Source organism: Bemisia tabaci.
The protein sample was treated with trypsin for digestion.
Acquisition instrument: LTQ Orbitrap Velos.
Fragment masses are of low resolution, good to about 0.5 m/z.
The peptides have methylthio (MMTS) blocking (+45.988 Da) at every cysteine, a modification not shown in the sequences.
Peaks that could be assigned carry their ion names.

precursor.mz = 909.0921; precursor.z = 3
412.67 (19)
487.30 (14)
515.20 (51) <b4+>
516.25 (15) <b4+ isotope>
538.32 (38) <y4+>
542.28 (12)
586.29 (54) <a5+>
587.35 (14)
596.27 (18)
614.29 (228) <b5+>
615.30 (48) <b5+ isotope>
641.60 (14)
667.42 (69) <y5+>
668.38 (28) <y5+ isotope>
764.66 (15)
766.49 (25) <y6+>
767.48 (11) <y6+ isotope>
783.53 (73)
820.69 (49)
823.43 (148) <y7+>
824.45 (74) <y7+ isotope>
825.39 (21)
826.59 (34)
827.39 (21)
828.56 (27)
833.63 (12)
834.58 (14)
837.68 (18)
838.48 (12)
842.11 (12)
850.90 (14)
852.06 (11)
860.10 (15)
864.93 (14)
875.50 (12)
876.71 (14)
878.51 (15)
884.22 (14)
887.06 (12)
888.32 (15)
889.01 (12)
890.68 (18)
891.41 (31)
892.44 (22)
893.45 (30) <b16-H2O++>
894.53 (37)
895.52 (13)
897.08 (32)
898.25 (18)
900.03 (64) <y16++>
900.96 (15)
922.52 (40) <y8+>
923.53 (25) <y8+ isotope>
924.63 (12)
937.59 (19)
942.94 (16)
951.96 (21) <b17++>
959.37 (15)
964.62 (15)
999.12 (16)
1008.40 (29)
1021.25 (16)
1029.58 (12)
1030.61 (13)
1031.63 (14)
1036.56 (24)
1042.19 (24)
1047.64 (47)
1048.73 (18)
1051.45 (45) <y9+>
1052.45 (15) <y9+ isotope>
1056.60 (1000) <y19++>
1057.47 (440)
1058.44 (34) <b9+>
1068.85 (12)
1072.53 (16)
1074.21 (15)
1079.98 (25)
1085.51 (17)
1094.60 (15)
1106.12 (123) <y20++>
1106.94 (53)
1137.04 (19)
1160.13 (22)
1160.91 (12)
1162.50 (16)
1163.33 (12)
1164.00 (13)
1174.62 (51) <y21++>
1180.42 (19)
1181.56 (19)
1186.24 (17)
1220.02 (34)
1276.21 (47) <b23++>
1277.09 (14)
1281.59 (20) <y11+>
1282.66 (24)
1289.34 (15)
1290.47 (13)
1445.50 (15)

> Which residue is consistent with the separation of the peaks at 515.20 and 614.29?
Gap of 99.09 observed, consistent with residue mass 99.07 for valine (V).

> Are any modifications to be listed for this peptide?
No.

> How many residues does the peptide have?
24 residues.

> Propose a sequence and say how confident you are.
TFEHVPSEMGAEETEEVGVEHLLR (high)

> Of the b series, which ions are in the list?
b4, b5, b9, b17 and b23.

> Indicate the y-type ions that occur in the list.
y4, y5, y6, y7, y8, y9, y11, y16, y19, y20 and y21.

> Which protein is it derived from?
26S proteasome non-ATPase regulatory subunit 7 (BEMITA_LOCUS1076, A0A9P0EW88), residues 157 to 180.